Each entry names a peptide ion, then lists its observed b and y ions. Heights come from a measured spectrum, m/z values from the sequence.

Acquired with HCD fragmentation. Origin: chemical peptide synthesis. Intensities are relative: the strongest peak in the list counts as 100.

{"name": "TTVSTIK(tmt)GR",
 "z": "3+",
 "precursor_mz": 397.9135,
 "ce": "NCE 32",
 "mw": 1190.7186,
 "peakList": [[175.119,7,"y1"],[203.103,10,"b2"],[232.140,3,"y2"],[295.203,4,"y3++"],[351.745,4,"y4++"],[402.269,12,"y5++"],[445.785,86,"y6++"],[495.319,100,"y7++"],[545.843,23,"y8++"],[589.398,1,"y3"],[803.530,2,"y5"],[890.562,4,"y6"]]}

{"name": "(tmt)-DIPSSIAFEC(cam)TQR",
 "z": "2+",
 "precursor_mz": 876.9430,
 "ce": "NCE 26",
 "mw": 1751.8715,
 "peakList": [[175.119,12,"y1"],[303.178,3,"y2"],[345.197,64,"b1"],[404.225,2,"y3"],[458.281,86,"b2"],[555.334,4,"b3"],[564.256,15,"y4"],[642.366,5,"b4"],[648.306,3,"y11++"],[693.298,3,"y5"],[704.848,3,"y12++"],[729.398,8,"b5"],[840.367,6,"y6"],[842.482,12,"b6"],[911.404,13,"y7"],[913.519,14,"b7"],[1024.488,4,"y8"],[1060.588,7,"b8"],[1111.520,5,"y9"],[1189.630,13,"b9"],[1198.552,5,"y10"],[1295.605,100,"y11"],[1349.661,3,"b10"],[1408.689,21,"y12"],[1450.708,2,"b11"],[1578.767,3,"b12"]]}

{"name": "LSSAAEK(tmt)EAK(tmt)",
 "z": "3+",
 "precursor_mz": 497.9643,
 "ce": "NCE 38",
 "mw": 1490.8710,
 "peakList": [[201.123,17,"b2"],[288.155,1,"b3"],[376.276,29,"y1"],[447.313,37,"y2"],[467.310,61,"y4++"],[531.832,68,"y5++"],[567.350,98,"y6++"],[576.355,29,"y3"],[602.869,47,"y7++"],[646.385,100,"y8++"],[689.901,84,"y9++"]]}